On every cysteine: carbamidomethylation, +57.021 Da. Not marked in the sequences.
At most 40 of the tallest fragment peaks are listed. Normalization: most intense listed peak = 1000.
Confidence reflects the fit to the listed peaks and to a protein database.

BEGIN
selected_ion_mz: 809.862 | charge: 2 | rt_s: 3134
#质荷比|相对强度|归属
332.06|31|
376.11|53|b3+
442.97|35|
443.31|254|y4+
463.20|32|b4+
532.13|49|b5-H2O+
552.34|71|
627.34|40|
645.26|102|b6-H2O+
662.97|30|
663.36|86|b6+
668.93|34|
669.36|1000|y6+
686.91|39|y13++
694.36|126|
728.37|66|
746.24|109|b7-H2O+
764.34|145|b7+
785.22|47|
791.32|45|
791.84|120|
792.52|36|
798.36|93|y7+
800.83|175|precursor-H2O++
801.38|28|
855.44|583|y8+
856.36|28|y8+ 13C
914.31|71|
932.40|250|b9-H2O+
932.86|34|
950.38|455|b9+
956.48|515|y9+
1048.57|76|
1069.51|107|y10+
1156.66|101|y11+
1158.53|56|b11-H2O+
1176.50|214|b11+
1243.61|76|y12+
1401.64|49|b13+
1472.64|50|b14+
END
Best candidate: MDESSLTGEPEPQAK
Probability correct: 0.99
PTMs: none
Cleavages seen: 11 of 14
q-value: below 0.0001
Species: Prymnesium parvum
Order not fixed by the main ion series: M1-D2, P10-E11, P12-Q13

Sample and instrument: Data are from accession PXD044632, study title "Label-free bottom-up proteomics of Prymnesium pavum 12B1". The sample material stems from Prymnesium parvum. Sample details: strain: 12B1; material: lyophilized cell pellet; extract: tryptic peptides (urea/SDS lysate). For digestion, trypsin was used. Fragmentation: CID; instrument: Orbitrap Fusion. MS2 resolution: low (0.5 m/z tolerance).